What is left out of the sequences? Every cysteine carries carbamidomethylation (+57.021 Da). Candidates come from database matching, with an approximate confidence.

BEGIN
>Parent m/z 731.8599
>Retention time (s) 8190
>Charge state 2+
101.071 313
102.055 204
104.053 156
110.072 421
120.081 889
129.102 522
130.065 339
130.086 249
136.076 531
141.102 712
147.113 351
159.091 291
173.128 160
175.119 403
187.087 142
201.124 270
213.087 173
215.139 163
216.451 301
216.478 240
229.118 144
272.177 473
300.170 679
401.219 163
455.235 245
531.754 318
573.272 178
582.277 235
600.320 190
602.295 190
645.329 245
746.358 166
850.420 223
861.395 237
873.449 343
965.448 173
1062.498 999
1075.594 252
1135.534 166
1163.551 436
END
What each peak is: 147.113 [y1 +K]; 455.235 [y4 +HNG]; 850.420 [y7 +TFF]; 965.448 [y8 +D]; 1062.498 [y9 +P]; 531.754 [y9++]; 1163.551 [y10 +T]; 582.277 [y10++]; 300.170 [b2 +IW]; 401.219 [b3 +T]; 573.272 [b9++]; 129.102 [y1-H2O]; 130.086 [y1-NH3]; 272.177 [a2]; 213.087 [internal PD]; 110.072 [immonium H]; 120.081 [immonium F]; 159.091 [immonium W]
Peptide call: IWTPDTFFHNGK
P(correct): 99%
Modifications: none
Chemical formula: C70H95N17O18
Mass error: +0.8 ppm
Explained intensity: 54%
Bond coverage: 7 of 11
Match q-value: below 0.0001
Measured neutral mass: 1461.705 Da

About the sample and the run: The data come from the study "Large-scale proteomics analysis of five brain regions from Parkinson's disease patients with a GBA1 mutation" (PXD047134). The sample material stems from Homo sapiens. The sample: material: brain tissue; clinical group: idiopathic Parkinson's disease. Proteins were subjected to digestion with trypsin. Precursors were fragmented using HCD; instrument: Q Exactive HF.